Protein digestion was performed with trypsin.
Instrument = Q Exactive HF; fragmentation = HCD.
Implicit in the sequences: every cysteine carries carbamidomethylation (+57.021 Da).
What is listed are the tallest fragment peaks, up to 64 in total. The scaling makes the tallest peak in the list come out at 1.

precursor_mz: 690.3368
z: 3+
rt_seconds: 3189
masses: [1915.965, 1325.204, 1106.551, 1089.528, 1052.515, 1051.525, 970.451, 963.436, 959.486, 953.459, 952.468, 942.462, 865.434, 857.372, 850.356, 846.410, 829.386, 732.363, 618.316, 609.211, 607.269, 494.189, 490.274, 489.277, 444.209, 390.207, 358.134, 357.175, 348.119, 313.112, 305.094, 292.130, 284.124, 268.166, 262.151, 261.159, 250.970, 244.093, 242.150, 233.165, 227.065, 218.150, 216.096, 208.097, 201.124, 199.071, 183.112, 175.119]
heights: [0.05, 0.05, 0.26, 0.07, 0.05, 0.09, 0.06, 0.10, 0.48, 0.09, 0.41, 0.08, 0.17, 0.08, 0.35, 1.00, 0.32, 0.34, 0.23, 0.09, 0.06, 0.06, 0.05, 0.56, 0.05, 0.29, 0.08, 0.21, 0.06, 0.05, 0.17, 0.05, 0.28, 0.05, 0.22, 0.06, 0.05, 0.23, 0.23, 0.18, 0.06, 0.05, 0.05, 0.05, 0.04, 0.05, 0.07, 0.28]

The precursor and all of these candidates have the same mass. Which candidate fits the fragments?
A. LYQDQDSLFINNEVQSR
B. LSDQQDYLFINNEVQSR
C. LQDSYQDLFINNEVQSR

C

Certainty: secure
Fragment matches:
| m/z | ion |
|---|---|
| 175.119 | y1 |
| 262.151 | y2 |
| 390.207 | y3 |
| 489.277 | y4 |
| 618.316 | y5 |
| 732.363 | y6 |
| 846.410 | y7 |
| 959.486 | y8 |
| 1106.551 | y9 |
| 242.150 | b2 |
| 357.175 | b3 |
| 444.209 | b4 |
| 607.269 | b5 |
| 850.356 | b7 |
| 963.436 | b8 |
| 829.386 | y7-NH3 |
| 942.462 | y8-NH3 |
| 1089.528 | y9-NH3 |
| 216.096 | internal QS |
| 233.165 | internal LF-CO |
| 244.093 | internal QD |
| 261.159 | internal LF |
| 292.130 | internal YQ |
| 358.134 | internal NNE |
| 494.189 | internal QDSY |